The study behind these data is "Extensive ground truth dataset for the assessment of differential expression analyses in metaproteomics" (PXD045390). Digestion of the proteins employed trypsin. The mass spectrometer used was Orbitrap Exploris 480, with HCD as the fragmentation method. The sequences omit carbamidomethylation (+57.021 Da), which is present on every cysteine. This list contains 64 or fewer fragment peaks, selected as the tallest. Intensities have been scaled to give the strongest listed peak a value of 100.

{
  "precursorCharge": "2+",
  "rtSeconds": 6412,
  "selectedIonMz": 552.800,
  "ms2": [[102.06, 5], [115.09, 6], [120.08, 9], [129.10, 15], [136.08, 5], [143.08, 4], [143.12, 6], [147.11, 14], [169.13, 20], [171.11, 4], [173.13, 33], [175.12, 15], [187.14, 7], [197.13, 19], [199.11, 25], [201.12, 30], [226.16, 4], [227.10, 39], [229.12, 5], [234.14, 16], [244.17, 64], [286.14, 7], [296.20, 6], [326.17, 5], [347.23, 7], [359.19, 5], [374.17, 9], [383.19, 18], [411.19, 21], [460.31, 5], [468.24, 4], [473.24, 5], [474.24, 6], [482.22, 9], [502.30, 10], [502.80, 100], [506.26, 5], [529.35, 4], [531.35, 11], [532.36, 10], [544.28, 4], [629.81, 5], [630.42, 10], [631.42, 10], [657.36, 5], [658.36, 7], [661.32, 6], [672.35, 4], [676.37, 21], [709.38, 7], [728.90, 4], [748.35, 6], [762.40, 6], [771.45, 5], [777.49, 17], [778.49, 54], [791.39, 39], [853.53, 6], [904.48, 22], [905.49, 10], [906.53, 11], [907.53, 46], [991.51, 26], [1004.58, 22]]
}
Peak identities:
m/z 147.11: y1 +K
m/z 244.17: y2 +P
m/z 359.19: y3 +D
m/z 506.26: y4 +F
m/z 676.37: y6 +GL
m/z 791.39: y7 +D
m/z 904.48: y8 +I
m/z 991.51: y9 +S
m/z 201.12: b2 +LS
m/z 129.10: y1-H2O
m/z 226.16: y2-H2O
m/z 658.36: y6-H2O
m/z 296.20: b3-H2O
m/z 468.24: b5-H2O
m/z 173.13: a2
m/z 286.14: IDG internal
m/z 120.08: immonium F
Candidate peptides:
#1 LSIDGLFDPK [almost certain]
Chemical formula: C51H81N11O16; Residues the ladder does not order: G5-L6
Another precursor seems to contribute: VPEFVALLSK, 2+, precursor 551.83. Ions: b2 197.13, y2 234.14, b3 326.17, y3 347.23, y4 460.31, b4 473.24, y5 531.35, y6 630.42, y7 777.49, y8 906.53